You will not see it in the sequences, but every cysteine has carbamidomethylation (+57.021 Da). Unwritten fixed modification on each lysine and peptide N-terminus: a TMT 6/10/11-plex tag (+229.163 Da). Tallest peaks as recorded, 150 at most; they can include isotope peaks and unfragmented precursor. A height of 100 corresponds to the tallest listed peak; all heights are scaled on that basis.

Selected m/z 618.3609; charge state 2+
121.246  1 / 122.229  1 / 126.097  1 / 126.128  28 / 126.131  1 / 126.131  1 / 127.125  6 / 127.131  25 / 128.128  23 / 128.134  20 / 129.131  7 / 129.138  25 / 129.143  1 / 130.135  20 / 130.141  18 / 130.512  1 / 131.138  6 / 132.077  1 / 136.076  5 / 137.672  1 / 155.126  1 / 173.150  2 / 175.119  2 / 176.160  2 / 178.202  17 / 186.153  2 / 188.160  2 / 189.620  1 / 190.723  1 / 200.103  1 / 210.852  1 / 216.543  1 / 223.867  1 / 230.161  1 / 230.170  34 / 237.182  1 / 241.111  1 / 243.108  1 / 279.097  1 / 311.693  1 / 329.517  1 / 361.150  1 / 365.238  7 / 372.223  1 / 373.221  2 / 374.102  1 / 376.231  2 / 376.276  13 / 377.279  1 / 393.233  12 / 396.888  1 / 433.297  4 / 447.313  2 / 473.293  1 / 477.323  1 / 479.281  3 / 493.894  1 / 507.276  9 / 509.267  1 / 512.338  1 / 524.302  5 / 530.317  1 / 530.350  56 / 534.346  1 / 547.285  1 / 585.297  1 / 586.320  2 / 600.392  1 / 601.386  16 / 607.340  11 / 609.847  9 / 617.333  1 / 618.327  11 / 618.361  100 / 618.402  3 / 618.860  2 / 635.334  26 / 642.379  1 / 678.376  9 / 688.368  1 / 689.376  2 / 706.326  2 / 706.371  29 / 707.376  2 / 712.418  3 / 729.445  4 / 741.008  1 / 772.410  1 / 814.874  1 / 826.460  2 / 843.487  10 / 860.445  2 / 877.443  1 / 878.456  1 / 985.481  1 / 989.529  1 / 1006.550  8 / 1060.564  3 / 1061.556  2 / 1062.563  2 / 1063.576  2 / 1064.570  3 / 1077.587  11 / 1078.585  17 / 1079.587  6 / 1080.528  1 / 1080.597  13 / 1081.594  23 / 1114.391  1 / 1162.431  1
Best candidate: YNQAPGK (99%)
Modified residues: only the fixed ones
Molecular formula: C50[13C]8H92N12[15N]2O15
Calculated monoisotopic mass: 1234.7076 Da
Mass error: -0.3 ppm
Matched intensity: 75%
Protein match: Guanylate-binding protein 2 (Gbp2, Q9Z0E6)
Neutral mass: 1234.707 Da
Order taken from the database: none
Interpreted peaks:
618.361: precursor^2
530.350: y3
230.170: tag ion
706.371: b4
126.128: reporter
635.334: b3
127.131: reporter
129.138: reporter
128.128: reporter
128.134: reporter
130.135: reporter
130.141: reporter
601.386: y4
376.276: y1
393.233: b1
607.340: a3
843.487: y6
609.847: precursor-NH3^2
678.376: a4
507.276: b2
129.131: reporter
365.238: a1
127.125: reporter
131.138: reporter
136.076: imm. Y
729.445: y5
433.297: y2
712.418: y5-NH3
479.281: a2
826.460: y6-NH3
618.860: precursor^2+i
860.445: b6
707.376: b4+i
377.279: y1+i
243.108: int. NQ
512.338: y3-H2O
200.103: int. QA
129.143: reporter
126.131: reporter
126.131: reporter

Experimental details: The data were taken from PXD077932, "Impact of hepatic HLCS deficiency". The analysed material came from Mus musculus. The sample: run type: fraction series; material: liver; genotype: Hlcs floxed; time: 24 h fasted; tmt mix: eGFP-injected control and iCre-injected Hlcs liver knockout; fraction: 3. The peptides come from proteins digested with trypsin. Spectra were recorded on Orbitrap Fusion Lumos using HCD fragmentation.